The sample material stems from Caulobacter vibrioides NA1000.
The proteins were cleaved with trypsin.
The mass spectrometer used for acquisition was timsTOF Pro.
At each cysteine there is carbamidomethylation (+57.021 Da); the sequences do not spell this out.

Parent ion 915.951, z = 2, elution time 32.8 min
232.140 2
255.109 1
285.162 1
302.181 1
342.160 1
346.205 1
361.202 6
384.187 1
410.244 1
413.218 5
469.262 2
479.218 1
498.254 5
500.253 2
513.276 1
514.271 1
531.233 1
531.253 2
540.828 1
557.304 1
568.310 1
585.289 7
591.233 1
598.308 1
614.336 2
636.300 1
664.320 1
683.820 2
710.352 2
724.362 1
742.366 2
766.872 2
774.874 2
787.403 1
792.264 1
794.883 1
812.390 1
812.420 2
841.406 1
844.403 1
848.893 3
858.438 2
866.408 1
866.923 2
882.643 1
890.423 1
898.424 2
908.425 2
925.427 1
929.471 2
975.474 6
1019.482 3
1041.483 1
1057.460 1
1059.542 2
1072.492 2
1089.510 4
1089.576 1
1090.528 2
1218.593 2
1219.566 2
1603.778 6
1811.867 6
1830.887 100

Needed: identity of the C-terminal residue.
It is arginine (R).

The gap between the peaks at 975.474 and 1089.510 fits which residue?
The gap equals 114.036 and corresponds to asparagine (N), which has a residue mass of 114.043.

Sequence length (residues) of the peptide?
The peptide has 15 residues.

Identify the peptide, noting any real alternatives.
VQGQSLENYNLSHWR
Assignment confidence: high
Not ruled out: none close

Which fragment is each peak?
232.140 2 unknown
255.109 1 unknown
285.162 1 unknown
302.181 1 unknown
342.160 1 unknown
346.205 1 unknown
361.202 6 y2
384.187 1 unknown
410.244 1 unknown
413.218 5 b4
469.262 2 unknown
479.218 1 unknown
498.254 5 y3
500.253 2 b5
513.276 1 unknown
514.271 1 unknown
531.233 1 unknown
531.253 2 unknown
540.828 1 unknown
557.304 1 unknown
568.310 1 unknown
585.289 7 y4
591.233 1 unknown
598.308 1 unknown
614.336 2 unknown
636.300 1 unknown
664.320 1 unknown
683.820 2 unknown
710.352 2 unknown
724.362 1 b7-H2O
742.366 2 b7
766.872 2 unknown
774.874 2 unknown
787.403 1 unknown
792.264 1 unknown
794.883 1 unknown
812.390 1 unknown
812.420 2 y6
841.406 1 unknown
844.403 1 unknown
848.893 3 unknown
858.438 2 unknown
866.408 1 y14(2+)
866.923 2 unknown
882.643 1 unknown
890.423 1 unknown
898.424 2 unknown
908.425 2 unknown
925.427 1 unknown
929.471 2 unknown
975.474 6 y7
1019.482 3 b9
1041.483 1 unknown
1057.460 1 unknown
1059.542 2 unknown
1072.492 2 y8-NH3
1089.510 4 y8
1089.576 1 unknown
1090.528 2 unknown
1218.593 2 unknown
1219.566 2 unknown
1603.778 6 y13
1811.867 6 unknown
1830.887 100 precursor

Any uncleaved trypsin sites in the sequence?
Missed cleavages: none.